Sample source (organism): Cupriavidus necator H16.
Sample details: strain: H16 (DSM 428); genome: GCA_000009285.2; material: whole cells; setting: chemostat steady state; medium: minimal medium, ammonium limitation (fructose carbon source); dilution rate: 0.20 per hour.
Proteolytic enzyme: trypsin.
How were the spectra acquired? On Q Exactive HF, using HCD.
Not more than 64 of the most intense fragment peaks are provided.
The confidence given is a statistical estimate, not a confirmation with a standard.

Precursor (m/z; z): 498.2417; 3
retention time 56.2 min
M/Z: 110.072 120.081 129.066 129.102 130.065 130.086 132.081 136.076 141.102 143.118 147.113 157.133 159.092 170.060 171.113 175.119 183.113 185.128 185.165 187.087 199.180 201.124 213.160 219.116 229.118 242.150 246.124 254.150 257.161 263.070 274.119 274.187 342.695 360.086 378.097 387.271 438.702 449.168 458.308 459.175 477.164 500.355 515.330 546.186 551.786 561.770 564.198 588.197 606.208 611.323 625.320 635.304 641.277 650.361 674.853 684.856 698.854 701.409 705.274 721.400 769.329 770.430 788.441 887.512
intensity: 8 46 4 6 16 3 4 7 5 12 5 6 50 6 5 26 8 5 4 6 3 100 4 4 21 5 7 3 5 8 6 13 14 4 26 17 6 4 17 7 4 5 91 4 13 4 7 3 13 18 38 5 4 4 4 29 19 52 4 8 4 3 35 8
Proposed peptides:
1. DLDDM(ox)VSWGALVR	very strong, 99%
Mods: oxidation on M5 | Molecular formula: C64H101N17O22S | Calculated monoisotopic mass: 1491.7028 Da | Matched intensity: 64% | Backbone bonds with an ion: 10 of 12 | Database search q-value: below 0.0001 | Species: Cupriavidus necator | Measured neutral mass: 1491.703 Da | Stretches of unproven order: D1-L2
Peak annotations: int GA at 129.066, int AL-CO at 157.133, imm(W) at 159.092, y1 at 175.119, int AL at 185.128, int LV-CO at 185.165, a2 at 201.124, int LV at 213.160, b2 at 229.118, int GAL at 242.150, int SW-CO at 246.124, y2-NH3 at 257.161, int DM(ox) at 263.070, int SW at 274.119, y2 at 274.187, y6-NH3 2+ at 342.695, int DDM(ox) at 378.097, y3 at 387.271, int DM(ox)VS at 449.168, y4 at 458.308, b4 at 459.175, int DDM(ox)V at 477.164, y5 at 515.330, b5-H2O at 588.197, b5 at 606.208, b6-CH4SO at 641.277, y6 at 701.409, b6 at 705.274, y7-H2O at 770.430, y7 at 788.441, y8 at 887.512